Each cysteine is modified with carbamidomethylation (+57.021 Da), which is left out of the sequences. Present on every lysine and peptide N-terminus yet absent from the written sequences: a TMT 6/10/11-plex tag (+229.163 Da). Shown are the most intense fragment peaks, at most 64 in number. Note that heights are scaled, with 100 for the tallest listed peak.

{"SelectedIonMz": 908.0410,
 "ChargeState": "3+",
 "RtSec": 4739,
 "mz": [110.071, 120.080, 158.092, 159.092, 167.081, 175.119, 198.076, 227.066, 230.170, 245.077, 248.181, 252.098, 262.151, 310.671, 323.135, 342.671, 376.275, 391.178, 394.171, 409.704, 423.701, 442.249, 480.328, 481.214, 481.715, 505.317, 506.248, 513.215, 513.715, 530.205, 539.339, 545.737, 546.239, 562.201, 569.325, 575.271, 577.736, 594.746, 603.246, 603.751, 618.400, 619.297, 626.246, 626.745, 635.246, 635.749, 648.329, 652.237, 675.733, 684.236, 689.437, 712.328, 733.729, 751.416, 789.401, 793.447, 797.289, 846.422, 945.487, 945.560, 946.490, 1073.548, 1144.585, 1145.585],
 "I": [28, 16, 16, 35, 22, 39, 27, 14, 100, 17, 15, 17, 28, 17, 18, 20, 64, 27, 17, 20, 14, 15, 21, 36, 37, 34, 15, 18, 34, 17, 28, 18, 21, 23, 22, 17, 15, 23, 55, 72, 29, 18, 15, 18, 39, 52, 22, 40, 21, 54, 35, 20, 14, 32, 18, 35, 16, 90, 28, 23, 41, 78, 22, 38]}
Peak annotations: 110.071 [immonium H], 158.092 [y1-NH3], 159.092 [immonium W], 175.119 [y1], 230.170 [intact tag], 262.151 [y2], 442.249 [b2-CH4SO], 506.248 [b2], 562.201 [b7-H3PO4++], 575.271 [b3-H3PO4], 619.297 [y5], 684.236 [b9-H3PO4++], 712.328 [b4-H3PO4], 789.401 [y7], 846.422 [y8], 945.487 [y9], 1073.548 [y11], 1144.585 [y12]
Plausible peptides:
  M(ox)ES(ph)HS(ph)EDEDLAGAVGGLGWNSR (prob. 99%)
Chemical formula: C103[13C]4H167N30[15N]O46P2S; Bonds covered: 9 of 21; Protein: Protein HEXIM2 (HEXIM2, Q96MH2); Taxon: Homo sapiens; Neutral mass: 2721.101 Da; Residues whose order the peaks leave open: M1-E2, S3-L10, G12-A13, G16-L17, G18-N20

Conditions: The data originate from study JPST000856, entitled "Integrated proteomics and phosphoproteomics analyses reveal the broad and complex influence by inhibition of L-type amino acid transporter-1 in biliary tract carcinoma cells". Material from Homo sapiens was analysed. The sample: strain: KKU-100; material: biliary tract cancer cells; extract: IMAC phosphopeptide enrichment. Digested with trypsin. The instrument used was Q Exactive.